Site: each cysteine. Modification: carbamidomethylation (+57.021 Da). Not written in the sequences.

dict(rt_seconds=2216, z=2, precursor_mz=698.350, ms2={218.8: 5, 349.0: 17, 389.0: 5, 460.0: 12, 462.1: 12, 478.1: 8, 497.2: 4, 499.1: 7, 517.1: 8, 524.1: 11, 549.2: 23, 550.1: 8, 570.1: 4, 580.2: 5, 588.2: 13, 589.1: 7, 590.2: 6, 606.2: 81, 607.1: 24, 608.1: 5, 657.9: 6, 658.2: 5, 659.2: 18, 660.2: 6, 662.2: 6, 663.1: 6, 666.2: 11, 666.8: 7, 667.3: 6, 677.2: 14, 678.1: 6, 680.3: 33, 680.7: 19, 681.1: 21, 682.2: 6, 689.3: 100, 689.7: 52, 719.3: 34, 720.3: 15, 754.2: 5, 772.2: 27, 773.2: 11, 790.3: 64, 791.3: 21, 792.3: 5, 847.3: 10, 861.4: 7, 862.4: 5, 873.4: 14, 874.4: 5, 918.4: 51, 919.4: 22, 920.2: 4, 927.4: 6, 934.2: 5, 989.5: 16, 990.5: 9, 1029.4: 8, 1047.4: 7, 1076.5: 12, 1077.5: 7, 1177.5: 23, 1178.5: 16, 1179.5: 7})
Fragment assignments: y3 +SSR = 349.0; y4 +L = 462.1; y5 +S = 549.2; y7 +LG = 719.3; y8 +A = 790.3; y9 +A = 861.4; y10 +G = 918.4; y11 +A = 989.5; y12 +S = 1076.5; y13 +T = 1177.5; b2 +SM = 218.8; b5 +TSA = 478.1; b8 +GAA = 677.2; b10 +LG = 847.3; b11 +S = 934.2; b12 +L = 1047.4; b4-H2O = 389.0; b5-H2O = 460.0; b6-H2O = 517.1; b8-H2O = 659.2; b9-H2O = 772.2; b12-H2O = 1029.4; b7-H2O or y6-H2O = 588.2; y6 or b7 = 606.2; precursor-H2O++ = 689.3; y5 iso1 = 550.1; b8 iso1 = 678.1; y7 iso1 = 720.3; b9-H2O iso1 = 773.2; y8 iso1 = 791.3; y10 iso1 = 919.4; y11 iso1 = 990.5; y12 iso1 = 1077.5; y13 iso1 = 1178.5
Best match: SMTSAGAALGSLSSR (highly likely, 85%); AM[Oxidation]TSAGAALGSLSSR (less likely, 5%)
The evidence is split between these peptides.
PTMs: none | Bonds covered: 10 of 14 | Neutral mass: 1394.685 Da

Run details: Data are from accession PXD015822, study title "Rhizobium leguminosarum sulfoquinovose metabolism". Organism of origin: Rhizobium cf. leguminosarum. Conditions of this sample: material: whole cell lysate; treatment: sulfoquinovose. The digesting enzyme was trypsin. How were the spectra acquired? On LTQ Orbitrap Elite, using CID. MS2 resolution: low (0.5 m/z tolerance).